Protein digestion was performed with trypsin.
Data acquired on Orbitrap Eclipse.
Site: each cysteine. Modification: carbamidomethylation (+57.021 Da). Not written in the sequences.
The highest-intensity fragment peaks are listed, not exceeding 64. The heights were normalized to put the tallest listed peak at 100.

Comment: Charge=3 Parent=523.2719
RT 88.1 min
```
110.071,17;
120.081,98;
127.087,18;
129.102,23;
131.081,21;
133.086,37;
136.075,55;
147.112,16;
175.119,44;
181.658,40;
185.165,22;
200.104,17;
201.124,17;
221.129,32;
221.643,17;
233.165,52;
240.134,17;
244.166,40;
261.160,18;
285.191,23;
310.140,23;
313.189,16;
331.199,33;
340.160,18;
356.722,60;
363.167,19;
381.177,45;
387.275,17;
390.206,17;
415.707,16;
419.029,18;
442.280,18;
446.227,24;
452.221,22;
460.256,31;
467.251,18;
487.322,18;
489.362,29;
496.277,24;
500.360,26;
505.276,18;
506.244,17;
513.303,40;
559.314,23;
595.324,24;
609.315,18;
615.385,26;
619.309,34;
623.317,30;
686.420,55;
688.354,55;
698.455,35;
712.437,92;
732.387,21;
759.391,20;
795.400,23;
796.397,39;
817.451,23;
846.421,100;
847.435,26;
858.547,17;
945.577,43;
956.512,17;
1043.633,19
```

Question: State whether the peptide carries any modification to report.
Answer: No, none.

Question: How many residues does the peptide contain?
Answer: Number of residues: 14.

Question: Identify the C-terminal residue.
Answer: Lysine, K.

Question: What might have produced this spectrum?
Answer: FIAQYVSAEIDSPK
Match confidence: secure, 99%
Not ruled out: nothing close

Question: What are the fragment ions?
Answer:
m/z 120.08: imm. F
m/z 129.10: y(1)-H2O
m/z 136.08: imm. Y
m/z 147.11: y(1)
m/z 233.17: a(2)
m/z 244.17: y(2)
m/z 261.16: b(2)
m/z 313.19: y(3)-H2O
m/z 331.20: y(3)
m/z 363.17: int AQY
m/z 446.23: y(4)
m/z 460.26: b(4)
m/z 559.31: y(5)
m/z 595.32: a(5)
m/z 623.32: b(5)
m/z 688.35: y(6)
m/z 759.39: y(7)
m/z 846.42: y(8)

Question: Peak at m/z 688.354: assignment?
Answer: The ion y(6) accounts for m/z 688.354: the last 6 residues (EIDSPK), charge 1+.